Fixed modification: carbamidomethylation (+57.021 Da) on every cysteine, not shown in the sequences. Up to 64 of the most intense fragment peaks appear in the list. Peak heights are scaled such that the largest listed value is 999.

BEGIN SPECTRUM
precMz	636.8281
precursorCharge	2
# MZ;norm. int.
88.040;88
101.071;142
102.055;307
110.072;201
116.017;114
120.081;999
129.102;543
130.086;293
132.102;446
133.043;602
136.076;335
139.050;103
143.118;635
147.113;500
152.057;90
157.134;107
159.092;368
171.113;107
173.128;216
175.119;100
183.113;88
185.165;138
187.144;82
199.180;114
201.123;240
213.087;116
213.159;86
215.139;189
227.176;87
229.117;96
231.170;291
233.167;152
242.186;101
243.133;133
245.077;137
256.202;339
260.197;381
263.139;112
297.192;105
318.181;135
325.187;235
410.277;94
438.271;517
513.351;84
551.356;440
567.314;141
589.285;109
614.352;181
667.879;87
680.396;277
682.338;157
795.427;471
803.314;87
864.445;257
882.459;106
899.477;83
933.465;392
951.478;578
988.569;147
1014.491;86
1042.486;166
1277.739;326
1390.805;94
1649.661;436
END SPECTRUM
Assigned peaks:
ion	m/z
y1 +L	132.102
y2 +V	231.170
b4	325.187
b5 +I	438.271
b6 +I	551.356
b7 +E	680.396
b8 +D	795.427
b9 +S	882.459
b10 +C	1042.486
y2-H2O	213.159
b9-H2O	864.445
a4	297.192
a5	410.277
a10	1014.491
internal PGGIIE	567.314
imm D	88.040
imm E	102.055
imm C(cam)	133.043
Candidate peptides:
  IPGGIIEDSCVL, high
Modifications: only the fixed ones; Elemental formula: C55H93N13O19S; Bond coverage: 8 of 11; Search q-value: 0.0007; Protein match: T-complex protein 1 subunit gamma (Cct3, P80318); Taxon: Mus musculus; Neutral mass: 1271.642 Da; Specificity: one end was not made by the enzyme

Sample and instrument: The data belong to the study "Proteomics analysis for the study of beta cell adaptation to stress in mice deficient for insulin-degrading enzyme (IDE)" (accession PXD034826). The sample derives from Mus musculus. Experimental condition: strain: NOD; material: pancreatic islets. Peptides were generated by digestion with trypsin. Spectra from timsTOF. These are deconvoluted peaks, so an ion of higher charge, the precursor included, can appear at its 1+ m/z.